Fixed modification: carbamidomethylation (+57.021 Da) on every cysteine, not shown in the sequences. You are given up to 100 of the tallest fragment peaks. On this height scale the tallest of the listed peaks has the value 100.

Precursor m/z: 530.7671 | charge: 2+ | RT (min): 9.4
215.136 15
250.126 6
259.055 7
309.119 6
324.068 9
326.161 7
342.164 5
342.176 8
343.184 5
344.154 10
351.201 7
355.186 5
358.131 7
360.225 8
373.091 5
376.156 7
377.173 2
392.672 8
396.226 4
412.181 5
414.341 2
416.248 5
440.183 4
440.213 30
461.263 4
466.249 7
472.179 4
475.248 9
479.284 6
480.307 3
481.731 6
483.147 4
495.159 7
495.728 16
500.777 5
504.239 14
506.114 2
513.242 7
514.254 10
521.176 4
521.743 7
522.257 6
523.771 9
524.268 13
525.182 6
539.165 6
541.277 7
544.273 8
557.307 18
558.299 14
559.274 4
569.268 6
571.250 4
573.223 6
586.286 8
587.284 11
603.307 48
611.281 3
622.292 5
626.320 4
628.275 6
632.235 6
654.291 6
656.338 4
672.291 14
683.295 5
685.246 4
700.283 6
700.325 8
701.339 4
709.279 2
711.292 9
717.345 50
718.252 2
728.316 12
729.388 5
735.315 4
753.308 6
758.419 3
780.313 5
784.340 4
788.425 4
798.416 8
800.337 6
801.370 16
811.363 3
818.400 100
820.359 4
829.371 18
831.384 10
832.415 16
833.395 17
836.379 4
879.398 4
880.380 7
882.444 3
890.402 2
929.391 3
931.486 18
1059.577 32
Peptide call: ELTNQDNVK, high, 99%
PTMs: none; Intensity explained: 37%; Bond coverage: 6 of 8
Fragment assignments: 818.400 y7; 717.345 y6; 603.307 y5; 440.213 b4-H2O; 931.486 y8; 801.370 y7-NH3; 215.136 a2; 344.154 int(TNQ); 475.248 y4; 360.225 y3; 586.286 b5; 700.325 y6-NH3; 466.249 y8++; 522.257 prec-NH3++; 683.295 b6-H2O; 472.179 int(NQDN)

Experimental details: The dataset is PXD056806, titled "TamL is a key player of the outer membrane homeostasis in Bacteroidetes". The sample was taken from Flavobacterium johnsoniae. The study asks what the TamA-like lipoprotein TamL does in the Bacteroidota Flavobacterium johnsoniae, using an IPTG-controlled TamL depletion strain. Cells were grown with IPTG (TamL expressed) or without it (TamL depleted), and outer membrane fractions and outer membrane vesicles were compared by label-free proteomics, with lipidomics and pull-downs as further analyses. The sample: medium: CYE medium. Proteolysis was carried out with trypsin. Mass spectrometer: timsTOF Pro.